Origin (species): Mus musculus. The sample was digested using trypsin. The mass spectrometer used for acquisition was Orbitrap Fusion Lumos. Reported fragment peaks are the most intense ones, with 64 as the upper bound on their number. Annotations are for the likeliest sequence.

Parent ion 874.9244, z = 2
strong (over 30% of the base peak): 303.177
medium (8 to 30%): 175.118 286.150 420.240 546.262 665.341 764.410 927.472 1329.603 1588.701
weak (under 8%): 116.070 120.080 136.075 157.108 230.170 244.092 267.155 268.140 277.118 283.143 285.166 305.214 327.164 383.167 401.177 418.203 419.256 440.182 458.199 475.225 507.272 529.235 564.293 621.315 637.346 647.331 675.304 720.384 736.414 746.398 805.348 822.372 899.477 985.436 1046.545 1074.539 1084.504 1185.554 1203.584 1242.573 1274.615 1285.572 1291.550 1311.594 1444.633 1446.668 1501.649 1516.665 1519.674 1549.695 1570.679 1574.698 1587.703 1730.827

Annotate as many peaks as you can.
120.080	Imm-F
136.075	Imm-Y
157.108	y1-H2O+
175.118	y1+
244.092	int(DQ)
277.118	int(FE)
285.166	y2-H2O+
286.150	y2-NH3+
303.177	y2+
305.214	whole tag
401.177	y3-NH3+
418.203	y3+
420.240	b1+
440.182	int(YFE)
458.199	y4-NH3+
475.225	y4+
507.272	b2+
529.235	y5-NH3+
546.262	y5+
564.293	b3+
637.346	a4+
647.331	b4-H2O+
665.341	b4+
675.304	y6+
736.414	a5+
746.398	b5-H2O+
764.410	b5+
805.348	y7-NH3+
822.372	y7+
899.477	a6+
927.472	b6+
985.436	y8+
1046.545	a7+
1074.539	b7+
1084.504	y9+
1185.554	y10+
1203.584	b8+
1242.573	y11+
1274.615	b9+
1311.594	y12-H2O+
1329.603	y12+
1446.668	b11+

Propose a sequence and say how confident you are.
[TMTpro]-DSGTVYFEAGDQR (0.99)

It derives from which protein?
Obscurin (Obscn, A2AAJ9), residues 3504 to 3516.

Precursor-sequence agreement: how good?
The error is +0.3 ppm relative to the theoretical m/z of 874.9242.

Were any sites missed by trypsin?
No, none.